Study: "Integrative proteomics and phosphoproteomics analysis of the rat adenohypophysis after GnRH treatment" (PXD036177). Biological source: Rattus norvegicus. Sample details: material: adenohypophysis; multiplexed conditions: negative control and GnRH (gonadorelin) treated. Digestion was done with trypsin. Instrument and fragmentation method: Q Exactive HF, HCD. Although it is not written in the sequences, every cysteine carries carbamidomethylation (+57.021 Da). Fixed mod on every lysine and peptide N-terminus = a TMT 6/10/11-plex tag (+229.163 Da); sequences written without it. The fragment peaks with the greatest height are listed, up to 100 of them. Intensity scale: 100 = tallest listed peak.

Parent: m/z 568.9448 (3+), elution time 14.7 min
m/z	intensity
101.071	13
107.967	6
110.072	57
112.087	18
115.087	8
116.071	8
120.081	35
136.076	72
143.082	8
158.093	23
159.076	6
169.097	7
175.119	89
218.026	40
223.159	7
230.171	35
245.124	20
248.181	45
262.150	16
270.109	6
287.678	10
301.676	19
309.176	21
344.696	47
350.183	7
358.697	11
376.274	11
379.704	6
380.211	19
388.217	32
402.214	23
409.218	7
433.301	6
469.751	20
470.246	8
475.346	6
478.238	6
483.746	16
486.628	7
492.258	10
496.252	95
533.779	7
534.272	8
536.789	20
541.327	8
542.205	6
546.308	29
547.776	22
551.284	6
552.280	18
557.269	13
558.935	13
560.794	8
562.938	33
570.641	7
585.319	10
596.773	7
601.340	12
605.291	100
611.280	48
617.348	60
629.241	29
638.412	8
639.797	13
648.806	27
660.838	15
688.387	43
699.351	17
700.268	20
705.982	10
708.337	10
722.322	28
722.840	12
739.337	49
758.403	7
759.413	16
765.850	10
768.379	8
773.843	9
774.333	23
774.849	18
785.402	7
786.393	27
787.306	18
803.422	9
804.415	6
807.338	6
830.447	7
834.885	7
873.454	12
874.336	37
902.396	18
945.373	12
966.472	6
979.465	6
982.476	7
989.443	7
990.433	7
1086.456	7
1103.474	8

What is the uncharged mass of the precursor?
Evaluating 3 × (m/z − 1.00728) gives 1703.813 Da.

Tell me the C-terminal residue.
R = arginine.

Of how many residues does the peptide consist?
Residue count: 12.

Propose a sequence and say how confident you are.
RSENSYQDSFSR (confidence 99%)

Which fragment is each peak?
  101.07 Imm-Q
  112.09 Imm-R-NH3
  120.08 Imm-F
  136.08 Imm-Y
  158.09 y1-NH3
  175.12 y1
  230.17 intact tag
  245.12 y2-NH3
  262.15 y2
  301.68 b3++
  350.18 b4-NH3++
  358.70 b4++
  402.21 b5++
  409.22 y3
  478.24 y4-H2O
  483.75 b6++
  496.25 y4
  547.78 b7++
  562.94 precursor-H2O+++
  585.32 b3-NH3
  596.77 b8-NH3++
  605.29 b8++
  611.28 y5
  639.80 b9-H2O++
  648.81 b9++
  722.32 y6-NH3
  739.34 y6
  765.85 b11++
  785.40 b5-H2O
  786.39 b5-NH3
  803.42 b5
  902.40 y7
  966.47 b6
  989.44 y8
  1086.46 y9-NH3
  1103.47 y9

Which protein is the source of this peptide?
[histone H3]-lysine(4) N-methyltransferase (Setd1a, A0A0G2K6T6), residues 301 to 312.

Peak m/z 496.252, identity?
m/z 496.252 is labelled y4, which refers to the last 4 residues (SFSR), charge 1+.

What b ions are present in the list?
b3, b4, b5, b6, b7, b8, b9 and b11.

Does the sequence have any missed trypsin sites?
Uncut after R1; total 1.